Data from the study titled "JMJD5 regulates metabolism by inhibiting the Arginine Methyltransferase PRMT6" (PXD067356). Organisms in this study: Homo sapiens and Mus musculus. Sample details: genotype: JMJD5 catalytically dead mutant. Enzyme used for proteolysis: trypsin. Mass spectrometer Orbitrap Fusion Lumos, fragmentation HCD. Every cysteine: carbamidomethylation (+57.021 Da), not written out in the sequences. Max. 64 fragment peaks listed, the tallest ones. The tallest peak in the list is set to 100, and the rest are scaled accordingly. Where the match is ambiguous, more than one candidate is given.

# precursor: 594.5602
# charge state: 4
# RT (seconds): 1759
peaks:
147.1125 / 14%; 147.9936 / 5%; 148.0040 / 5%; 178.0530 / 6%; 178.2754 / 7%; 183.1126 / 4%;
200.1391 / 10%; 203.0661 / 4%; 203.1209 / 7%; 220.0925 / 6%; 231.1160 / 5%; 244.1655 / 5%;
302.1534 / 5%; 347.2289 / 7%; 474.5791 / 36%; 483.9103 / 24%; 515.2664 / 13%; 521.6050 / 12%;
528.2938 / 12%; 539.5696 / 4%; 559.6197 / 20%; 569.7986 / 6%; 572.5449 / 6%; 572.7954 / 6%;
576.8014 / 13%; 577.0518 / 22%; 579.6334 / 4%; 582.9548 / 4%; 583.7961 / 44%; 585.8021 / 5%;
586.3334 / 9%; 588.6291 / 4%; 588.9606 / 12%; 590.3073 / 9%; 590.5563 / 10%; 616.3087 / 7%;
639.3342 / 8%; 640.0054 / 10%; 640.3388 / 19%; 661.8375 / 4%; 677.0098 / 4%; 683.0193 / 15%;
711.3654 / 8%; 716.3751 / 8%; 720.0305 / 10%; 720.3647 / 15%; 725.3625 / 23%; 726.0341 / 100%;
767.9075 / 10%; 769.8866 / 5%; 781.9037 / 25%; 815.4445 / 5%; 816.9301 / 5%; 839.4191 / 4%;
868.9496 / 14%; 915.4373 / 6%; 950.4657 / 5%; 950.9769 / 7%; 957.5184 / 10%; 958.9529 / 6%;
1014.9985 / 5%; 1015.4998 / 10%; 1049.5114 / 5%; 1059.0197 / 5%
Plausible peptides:
1) AKEEERPQIRGAELEYESLK (fairly confident, 90%)
Modifications: none; Chemical formula: C102H167N29O36; Theoretical neutral mass: 2374.2129 Da; Bond coverage: 8 of 19; Measured neutral mass: 2374.212 Da
Fragment assignments:
m/z 726.0341: y18^3
m/z 725.3625: b6-H2O
m/z 577.0518: y19^4+i
m/z 640.3388: y16^3+i
m/z 683.0193: y17^3
m/z 147.1125: y1
m/z 868.9496: b15^2
m/z 576.8014: y19^4
m/z 200.1391: b2
m/z 1015.4998: b17^2+i
m/z 640.0054: y16^3
m/z 590.5563: p-NH3^4+i
m/z 590.3073: p-NH3^4
m/z 639.3342: y5
m/z 347.2289: y3
m/z 1049.5114: b18-H2O^2
m/z 816.9301: y14^2
m/z 1014.9985: b17^2
m/z 579.6334: b15^3
m/z 677.0098: b17^3
m/z 183.1126: b2-NH3